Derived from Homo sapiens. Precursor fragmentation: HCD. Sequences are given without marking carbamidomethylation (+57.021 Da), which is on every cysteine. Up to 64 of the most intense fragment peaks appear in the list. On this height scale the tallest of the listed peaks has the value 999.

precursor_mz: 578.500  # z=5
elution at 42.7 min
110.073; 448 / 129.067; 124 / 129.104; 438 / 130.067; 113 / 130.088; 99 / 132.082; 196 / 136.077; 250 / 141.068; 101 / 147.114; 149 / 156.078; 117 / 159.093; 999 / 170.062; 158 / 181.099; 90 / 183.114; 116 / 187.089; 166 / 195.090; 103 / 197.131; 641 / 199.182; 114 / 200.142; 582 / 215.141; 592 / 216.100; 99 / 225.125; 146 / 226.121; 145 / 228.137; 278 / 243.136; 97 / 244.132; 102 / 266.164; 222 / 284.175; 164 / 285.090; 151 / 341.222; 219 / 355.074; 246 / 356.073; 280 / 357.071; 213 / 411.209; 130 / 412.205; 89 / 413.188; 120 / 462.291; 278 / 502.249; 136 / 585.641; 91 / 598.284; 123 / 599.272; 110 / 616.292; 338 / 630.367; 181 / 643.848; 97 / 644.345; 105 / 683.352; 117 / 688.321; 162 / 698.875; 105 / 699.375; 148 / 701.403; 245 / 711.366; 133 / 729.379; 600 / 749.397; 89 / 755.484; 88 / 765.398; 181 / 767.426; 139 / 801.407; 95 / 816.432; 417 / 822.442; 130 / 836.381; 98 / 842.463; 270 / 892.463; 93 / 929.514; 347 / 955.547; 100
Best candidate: [Carbamyl]-FEKVKLTNNELDQHGHIILNSMHK, probability 0.90
Modified residues: carbamylation on the N-terminus
Chemical formula: C126H202N38O38S
Calculated mass: 2887.4763 Da
Share of listed intensity explained: 31%
Precursor neutral mass: 2887.464 Da
Ions assigned:
mz,ion
110.073,imm. H
129.104,y1-18
130.088,y1-17
147.114,y1
216.100,b3-17^2
266.164,y2-18
284.175,y2
341.222,internal ILN
502.249,y4
598.284,y5-18
616.292,y5
643.848,y11^2
644.345,y11^2+i
698.875,y12-18^2
699.375,y12-18^2+i
711.366,y6-18
729.379,y6
765.398,y13^2
842.463,y7
955.547,y8